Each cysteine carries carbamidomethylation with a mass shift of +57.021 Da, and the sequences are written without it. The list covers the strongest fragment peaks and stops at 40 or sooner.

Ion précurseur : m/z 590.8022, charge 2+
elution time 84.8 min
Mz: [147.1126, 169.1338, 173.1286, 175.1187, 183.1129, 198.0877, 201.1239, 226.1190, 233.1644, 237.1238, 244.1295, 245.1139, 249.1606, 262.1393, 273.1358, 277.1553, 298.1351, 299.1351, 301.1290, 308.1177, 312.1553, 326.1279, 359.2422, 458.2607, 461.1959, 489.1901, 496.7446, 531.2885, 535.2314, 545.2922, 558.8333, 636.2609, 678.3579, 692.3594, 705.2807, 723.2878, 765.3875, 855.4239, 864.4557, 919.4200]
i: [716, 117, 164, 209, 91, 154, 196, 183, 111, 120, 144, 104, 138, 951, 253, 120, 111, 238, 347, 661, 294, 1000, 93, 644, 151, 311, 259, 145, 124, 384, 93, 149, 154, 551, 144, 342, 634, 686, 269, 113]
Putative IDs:
1. GSATVSFGDLAR, probability 99%
PTMs: none; Elemental formula: C50H81N15O18; Error: +1.2 ppm; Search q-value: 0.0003; Stretches of unproven order: G1-T4, G8-D9, L10-A11
Fragment ions: 175.12 y1, 359.24 y3, 531.29 y5, 678.36 y6, 765.39 y7, 864.46 y8, 198.09 b3-H2O, 299.14 b4-H2O

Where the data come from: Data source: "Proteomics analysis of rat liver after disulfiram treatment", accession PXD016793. The origin of the sample is Rattus norvegicus. Sample details: strain: Sprague-Dawley; material: liver; treatment: none (standard diet alone); dose: 0 mg/kg body weight; medium: standard diet; time: 12 weeks. Proteolysis: trypsin. For these measurements the instrument was Q Exactive and fragmentation was done by HCD.